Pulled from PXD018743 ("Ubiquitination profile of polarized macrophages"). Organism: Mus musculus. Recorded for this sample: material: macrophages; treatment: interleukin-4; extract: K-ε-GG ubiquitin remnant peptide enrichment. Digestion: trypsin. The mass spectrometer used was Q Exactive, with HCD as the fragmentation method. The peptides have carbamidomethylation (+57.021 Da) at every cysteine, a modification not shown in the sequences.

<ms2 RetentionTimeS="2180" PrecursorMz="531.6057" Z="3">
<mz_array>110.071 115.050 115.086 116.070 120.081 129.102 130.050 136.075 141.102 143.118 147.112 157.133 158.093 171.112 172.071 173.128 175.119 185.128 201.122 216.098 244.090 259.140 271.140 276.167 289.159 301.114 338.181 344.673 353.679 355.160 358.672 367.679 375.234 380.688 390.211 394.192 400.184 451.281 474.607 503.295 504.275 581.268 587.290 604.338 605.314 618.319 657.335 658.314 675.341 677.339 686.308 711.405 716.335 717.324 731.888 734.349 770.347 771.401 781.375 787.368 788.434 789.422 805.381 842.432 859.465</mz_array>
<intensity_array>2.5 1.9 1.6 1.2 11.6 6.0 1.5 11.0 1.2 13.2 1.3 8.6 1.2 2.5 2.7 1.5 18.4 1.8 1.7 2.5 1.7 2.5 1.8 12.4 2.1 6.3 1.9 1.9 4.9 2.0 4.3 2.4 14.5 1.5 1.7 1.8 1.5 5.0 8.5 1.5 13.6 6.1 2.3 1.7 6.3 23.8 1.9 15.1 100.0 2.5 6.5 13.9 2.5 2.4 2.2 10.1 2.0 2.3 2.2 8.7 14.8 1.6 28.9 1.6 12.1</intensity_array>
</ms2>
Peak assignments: 120.08 is imm F | 143.12 is internal IG-CO | 157.13 is internal AI-CO | 158.09 is y1-NH3 | 171.11 is internal IG | 172.07 is internal GN | 173.13 is internal VT-CO | 175.12 is y1 | 185.13 is internal AI | 201.12 is internal VT | 216.10 is internal NT | 244.09 is internal NE | 259.14 is y2-NH3 | 276.17 is y2 | 301.11 is internal GNE | 338.18 is y6^2+ | 358.67 is b5-H2O^2+ | 367.68 is b5^2+ | 375.23 is y3 | 390.21 is b2 | 394.19 is b6-H2O^2+ | 400.18 is internal GNEV | 504.28 is y4 | 587.29 is b4-H2O | 605.31 is b4 | 618.32 is y5 | 657.34 is y6-H2O | 658.31 is y6-NH3 | 675.34 is y6 | 716.34 is b5-H2O | 717.32 is b5-NH3 | 734.35 is b5 | 771.40 is y7-NH3 | 787.37 is b6-H2O | 788.43 is y7 | 805.38 is b6 | 842.43 is y8-NH3 | 859.47 is y8
Likeliest peptide: FK(gg)NTEAIGNEVTR
Confidence: 99%
Modifications: a diglycine remnant of ubiquitin on K2 | Calculated monoisotopic mass: 1591.7954 Da | Matched intensity: 79% | Bonds covered: 10 of 12 | Source protein: Phosphatidylinositol 4-kinase alpha (Pi4ka, E9Q3L2) | Observed mass: 1591.795 Da | Stretches of unproven order: F1-K2, N3-T4